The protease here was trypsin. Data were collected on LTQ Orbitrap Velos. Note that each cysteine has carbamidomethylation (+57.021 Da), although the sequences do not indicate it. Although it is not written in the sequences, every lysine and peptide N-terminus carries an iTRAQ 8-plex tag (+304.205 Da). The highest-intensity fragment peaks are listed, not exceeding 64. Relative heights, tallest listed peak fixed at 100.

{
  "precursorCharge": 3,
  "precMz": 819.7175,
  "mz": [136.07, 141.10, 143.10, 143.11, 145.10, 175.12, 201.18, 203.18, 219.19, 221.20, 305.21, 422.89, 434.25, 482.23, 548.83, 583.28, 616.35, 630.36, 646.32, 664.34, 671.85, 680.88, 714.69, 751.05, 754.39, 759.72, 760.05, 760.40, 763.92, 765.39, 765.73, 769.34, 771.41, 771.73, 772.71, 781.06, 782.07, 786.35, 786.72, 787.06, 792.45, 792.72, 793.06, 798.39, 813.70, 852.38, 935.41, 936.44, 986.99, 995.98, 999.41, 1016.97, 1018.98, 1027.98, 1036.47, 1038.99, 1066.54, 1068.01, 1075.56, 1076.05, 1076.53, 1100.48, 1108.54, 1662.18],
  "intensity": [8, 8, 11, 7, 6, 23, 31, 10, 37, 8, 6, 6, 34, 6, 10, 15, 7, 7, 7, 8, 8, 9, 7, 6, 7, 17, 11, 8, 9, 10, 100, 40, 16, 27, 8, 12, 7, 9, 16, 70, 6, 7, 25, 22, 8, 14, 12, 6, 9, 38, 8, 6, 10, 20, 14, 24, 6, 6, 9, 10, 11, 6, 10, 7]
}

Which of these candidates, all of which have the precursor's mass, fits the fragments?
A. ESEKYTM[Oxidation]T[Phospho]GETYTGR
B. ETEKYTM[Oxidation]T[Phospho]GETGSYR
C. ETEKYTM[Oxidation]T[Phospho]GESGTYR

B.

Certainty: confident, 99%
Peaks accounted for: 136.07 imm. Y | 175.12 y1 | 305.21 whole tag | 434.25 b1 | 482.23 y4 | 548.83 b4^2+ | 583.28 y5 | 630.36 b5^2+ | 664.34 b3 | 680.88 b6^2+ | 754.39 b7^2+ | 769.34 y7 | 787.06 precursor-H3PO4^3+ | 798.39 precursor-CH4SO^3+ | 813.70 precursor-H2O^3+ | 852.38 y8-H3PO4 | 999.41 y9-H3PO4 | 1016.97 b12^2+ | 1100.48 y10-H3PO4